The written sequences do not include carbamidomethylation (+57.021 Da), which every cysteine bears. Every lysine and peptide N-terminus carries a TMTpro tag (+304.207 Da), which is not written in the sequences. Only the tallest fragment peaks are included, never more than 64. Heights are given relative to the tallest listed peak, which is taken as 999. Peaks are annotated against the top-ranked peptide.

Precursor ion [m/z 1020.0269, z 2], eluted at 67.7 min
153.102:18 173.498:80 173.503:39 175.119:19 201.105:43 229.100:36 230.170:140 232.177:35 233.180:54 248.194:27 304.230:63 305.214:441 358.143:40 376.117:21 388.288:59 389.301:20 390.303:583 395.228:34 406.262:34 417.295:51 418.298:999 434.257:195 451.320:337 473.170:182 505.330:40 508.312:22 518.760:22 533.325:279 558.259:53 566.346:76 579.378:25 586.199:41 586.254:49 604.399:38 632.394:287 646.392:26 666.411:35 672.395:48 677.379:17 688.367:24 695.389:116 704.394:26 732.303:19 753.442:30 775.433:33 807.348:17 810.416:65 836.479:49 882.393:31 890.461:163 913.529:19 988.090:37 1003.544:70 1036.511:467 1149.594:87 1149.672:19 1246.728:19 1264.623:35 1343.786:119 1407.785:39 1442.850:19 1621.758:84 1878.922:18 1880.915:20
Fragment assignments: 451.32 -> y1; 566.35 -> y2; 695.39 -> y3; 810.42 -> y4; 1036.51 -> y6; 518.76 -> y6^2+; 1149.59 -> y7; 1264.62 -> y8; 1621.76 -> y11; 418.30 -> b1; 646.39 -> b3; 775.43 -> b4; 890.46 -> b5; 1003.54 -> b6; 677.38 -> y3-H2O; 390.30 -> a1; 201.11 -> internal PM-CO; 229.10 -> internal PM; 358.14 -> internal PME; 376.12 -> internal MED; 473.17 -> internal PMED; 586.20 -> internal PEDED; 586.25 -> internal PMEDI; 305.21 -> intact tag
Suggested sequence: IPMEDIPEDEDK
How sure: 0.99
Other possibilities: nothing close
Mods: only the fixed ones
Molecular formula: C76[13C]14H145N15[15N]4O31S
Calculated mass: 2038.0426 Da
Mass error: -1.6 ppm
Share of listed intensity explained: 65%
Backbone bonds with an ion: 9 of 11
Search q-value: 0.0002
Protein's organism: Rattus norvegicus
Measured neutral mass: 2038.039 Da
Apparently also in the isolation window: EVVPPSIIM(+15.99)SSQK (2+), giving 533.33 -> b2; 579.38 -> y2; 632.39 -> b3; 666.41 -> y3; 753.44 -> y4; 913.53 -> b6; 1407.79 -> y10

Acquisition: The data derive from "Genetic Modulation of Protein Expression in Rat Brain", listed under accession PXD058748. The sample derives from Rattus norvegicus. The sample: material: whole brain. The protein sample was treated with trypsin for digestion. MS instrument: Orbitrap Fusion | fragmentation: HCD.